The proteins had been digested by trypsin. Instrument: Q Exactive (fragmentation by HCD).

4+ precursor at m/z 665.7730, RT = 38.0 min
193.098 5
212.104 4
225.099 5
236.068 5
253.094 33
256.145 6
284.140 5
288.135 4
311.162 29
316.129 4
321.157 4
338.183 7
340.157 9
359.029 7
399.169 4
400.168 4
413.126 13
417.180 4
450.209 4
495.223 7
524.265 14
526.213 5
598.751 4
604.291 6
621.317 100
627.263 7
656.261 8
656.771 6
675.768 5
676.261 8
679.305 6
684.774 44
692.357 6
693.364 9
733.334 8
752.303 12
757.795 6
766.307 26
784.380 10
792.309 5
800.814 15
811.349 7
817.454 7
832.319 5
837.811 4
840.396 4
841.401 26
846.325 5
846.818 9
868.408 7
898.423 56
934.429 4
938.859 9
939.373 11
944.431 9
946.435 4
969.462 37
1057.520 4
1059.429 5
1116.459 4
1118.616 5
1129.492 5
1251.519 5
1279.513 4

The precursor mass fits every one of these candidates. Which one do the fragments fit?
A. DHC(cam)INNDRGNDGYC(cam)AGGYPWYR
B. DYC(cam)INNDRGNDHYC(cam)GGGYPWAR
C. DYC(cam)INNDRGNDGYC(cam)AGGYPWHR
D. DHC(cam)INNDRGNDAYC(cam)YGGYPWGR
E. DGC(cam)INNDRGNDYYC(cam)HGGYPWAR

DHC(cam)INNDRGNDGYC(cam)AGGYPWYR, listed as A. Series b and y, matched ions: 18 for A, 2 for B, 1 for C, 5 for D and 2 for E.

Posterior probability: 99%
Fragment assignments: {"y4": 621.317, "y7": 898.423, "b12 2+": 684.774, "y8": 969.462, "b2": 253.094, "y4 2+": 311.162, "y6": 841.401, "b13 2+": 766.307, "y3": 524.265, "b3": 413.126, "y5": 784.380, "b17 2+": 938.859, "b11 2+": 656.261, "b12-NH3 2+": 676.261, "y2": 338.183, "b13-NH3 2+": 757.795, "internal PW-CO": 256.145, "y4-NH3": 604.291, "b4": 526.213, "b12-H2O 2+": 675.768, "a2": 225.099, "y18-NH3 2+": 1059.429, "y9": 1129.492, "b14 2+": 846.325, "internal PW": 284.140, "y2-NH3": 321.157, "b14-NH3 2+": 837.811, "b10 2+": 598.751}